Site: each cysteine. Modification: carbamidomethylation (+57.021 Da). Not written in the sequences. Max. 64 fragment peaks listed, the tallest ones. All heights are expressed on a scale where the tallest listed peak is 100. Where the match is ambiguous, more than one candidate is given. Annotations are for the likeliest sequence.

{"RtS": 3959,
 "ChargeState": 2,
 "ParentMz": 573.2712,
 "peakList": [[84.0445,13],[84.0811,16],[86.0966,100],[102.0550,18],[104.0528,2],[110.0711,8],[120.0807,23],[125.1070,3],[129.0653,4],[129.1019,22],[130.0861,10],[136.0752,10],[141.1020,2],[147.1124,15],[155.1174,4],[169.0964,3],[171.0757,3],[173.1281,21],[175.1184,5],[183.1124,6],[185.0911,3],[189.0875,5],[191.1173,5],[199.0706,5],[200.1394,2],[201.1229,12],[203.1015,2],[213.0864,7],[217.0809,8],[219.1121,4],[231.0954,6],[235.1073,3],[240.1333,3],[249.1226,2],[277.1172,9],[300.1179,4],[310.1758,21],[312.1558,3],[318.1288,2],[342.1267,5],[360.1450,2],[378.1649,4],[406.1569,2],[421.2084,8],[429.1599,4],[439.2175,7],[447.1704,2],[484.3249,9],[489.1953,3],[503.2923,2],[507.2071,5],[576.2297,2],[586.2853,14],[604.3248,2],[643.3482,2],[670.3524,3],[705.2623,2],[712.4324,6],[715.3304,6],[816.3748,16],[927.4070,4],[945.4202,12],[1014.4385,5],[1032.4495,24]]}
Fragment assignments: 84.0445 = immonium E-H2O, 84.0811 = immonium K-NH3, 86.0966 = immonium L/I, 102.0550 = immonium E, 120.0807 = immonium F, 129.1019 = y(1)-H2O, 130.0861 = y(1)-NH3, 136.0752 = immonium Y, 147.1124 = y(1), 173.1281 = a(2), 183.1124 = b(2)-H2O, 189.0875 = int. SE-CO, 199.0706 = int. SE-H2O, 201.1229 = b(2), 203.1015 = int. ET-CO, 213.0864 = int. ET-H2O, 217.0809 = int. SE, 231.0954 = int. ET, 249.1226 = int. EF-CO, 277.1172 = int. EF, 300.1179 = int. SET-H2O, 310.1758 = y(2), 312.1558 = b(3)-H2O, 318.1288 = int. SET, 378.1649 = int. TEF, 406.1569 = int. EFE, 421.2084 = y(3)-H2O, 439.2175 = y(3), 447.1704 = int. SETE, 507.2071 = int. ETEF, 586.2853 = y(4), 715.3304 = y(5), 816.3748 = y(6), 927.4070 = y(7)-H2O, 945.4202 = y(7), 1014.4385 = y(8)-H2O, 1032.4495 = y(8)
Leading candidate: LSETEFEYK
Estimated confidence: confident, 99%
Other contenders: none
Theoretical neutral mass: 1144.5288 Da
Error: -0.8 ppm
Cleavages seen: 8 of 8
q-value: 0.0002
From protein: CD109 (MEDL_2887, A0A8S3PUP2)
Precursor neutral mass: 1144.528 Da

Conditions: This sample is of Mytilus edulis origin. Sample conditions: material: digestive gland mitochondria; extract: phosphoprotein enrichment; treatment: hypoxia-reoxygenation (10 min anoxia, 15 min reoxygenation). The protease used was trypsin. Acquisition instrument: Q Exactive.